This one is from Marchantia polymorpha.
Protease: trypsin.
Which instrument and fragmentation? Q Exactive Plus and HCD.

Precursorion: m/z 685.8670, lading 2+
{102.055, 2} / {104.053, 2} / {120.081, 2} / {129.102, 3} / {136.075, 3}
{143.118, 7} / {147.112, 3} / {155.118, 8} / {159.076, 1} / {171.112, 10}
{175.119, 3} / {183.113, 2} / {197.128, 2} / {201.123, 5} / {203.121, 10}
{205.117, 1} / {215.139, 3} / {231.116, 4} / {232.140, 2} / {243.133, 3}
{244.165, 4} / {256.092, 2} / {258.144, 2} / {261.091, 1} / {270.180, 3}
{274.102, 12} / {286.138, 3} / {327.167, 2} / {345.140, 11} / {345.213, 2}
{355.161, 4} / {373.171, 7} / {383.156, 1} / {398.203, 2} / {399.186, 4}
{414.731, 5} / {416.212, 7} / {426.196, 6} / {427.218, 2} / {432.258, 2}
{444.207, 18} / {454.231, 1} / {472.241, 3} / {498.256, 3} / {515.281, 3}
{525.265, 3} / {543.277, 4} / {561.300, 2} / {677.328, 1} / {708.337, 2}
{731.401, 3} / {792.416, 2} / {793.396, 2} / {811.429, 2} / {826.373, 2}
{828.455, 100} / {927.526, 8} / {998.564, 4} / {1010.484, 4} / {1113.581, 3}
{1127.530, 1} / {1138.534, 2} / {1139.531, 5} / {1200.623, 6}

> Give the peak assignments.
175.119 -> y1 +R, 432.258 -> y4 +LGS, 561.300 -> y5 +E, 731.401 -> y7 +GL, 828.455 -> y8 +P, 414.731 -> y8^2+, 927.526 -> y9 +V, 998.564 -> y10 +A, 1113.581 -> y11 +D, 1200.623 -> y12 +S, 171.112 -> b2 +VA, 258.144 -> b3 +S, 373.171 -> b4 +D, 444.207 -> b5 +A, 543.277 -> b6 +V, 811.429 -> y8-NH3, 355.161 -> b4-H2O, 426.196 -> b5-H2O, 525.265 -> b6-H2O, 792.416 -> b9-H2O, 143.118 -> a2, 416.212 -> a5, 515.281 -> a6, 159.076 -> int AS, 197.128 -> int VP, 215.139 -> int LE-CO, 243.133 -> int LE, 256.092 -> int ASD-H2O, 274.102 -> int ASD, 286.138 -> int DAV, 345.140 -> int ASDA, 102.055 -> imm. E

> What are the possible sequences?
{"VASDAVPGLELGSR": "99%"}

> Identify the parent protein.
Uncharacterized protein (Mp_1g12710, A0AAF6APG7), residues 84 to 97; the same sequence is also encoded elsewhere (other genes: 1).